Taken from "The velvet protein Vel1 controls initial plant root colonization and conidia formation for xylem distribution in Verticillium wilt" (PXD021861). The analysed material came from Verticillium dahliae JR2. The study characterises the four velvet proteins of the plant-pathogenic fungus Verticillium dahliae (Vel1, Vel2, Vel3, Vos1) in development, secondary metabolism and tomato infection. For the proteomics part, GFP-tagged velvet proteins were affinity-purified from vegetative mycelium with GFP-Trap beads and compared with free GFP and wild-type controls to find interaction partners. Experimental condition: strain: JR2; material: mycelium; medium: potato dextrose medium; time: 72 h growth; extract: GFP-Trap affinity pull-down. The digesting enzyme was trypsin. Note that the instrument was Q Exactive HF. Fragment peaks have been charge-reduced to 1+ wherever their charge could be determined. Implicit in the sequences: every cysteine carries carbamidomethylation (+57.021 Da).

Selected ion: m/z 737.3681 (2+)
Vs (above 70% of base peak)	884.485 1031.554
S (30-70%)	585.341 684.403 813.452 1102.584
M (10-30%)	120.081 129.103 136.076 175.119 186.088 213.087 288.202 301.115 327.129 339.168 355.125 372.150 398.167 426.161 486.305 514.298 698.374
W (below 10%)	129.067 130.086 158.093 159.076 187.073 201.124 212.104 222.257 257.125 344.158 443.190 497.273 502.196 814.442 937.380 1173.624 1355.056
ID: ADNAAFAEVAPELR, probability 99%
Elemental formula: C64H100N18O22
Calculated mass: 1472.7260 Da
Error: -2.9 ppm
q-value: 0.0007
Fragment ions: imm(F) 120.081; y1-NH3 158.093; a2 159.076; y1 175.119; int. NA 186.088; b2 187.073; int. NAA 257.125; y2 288.202; b3 301.115; a4 344.158; b4-NH3 355.125; b4 372.150; b5-NH3 426.161; b5 443.190; y4-NH3 497.273; y4 514.298; y5 585.341; y6 684.403; y7 813.452; y8 884.485; y9 1031.554; y10 1102.584; y11 1173.624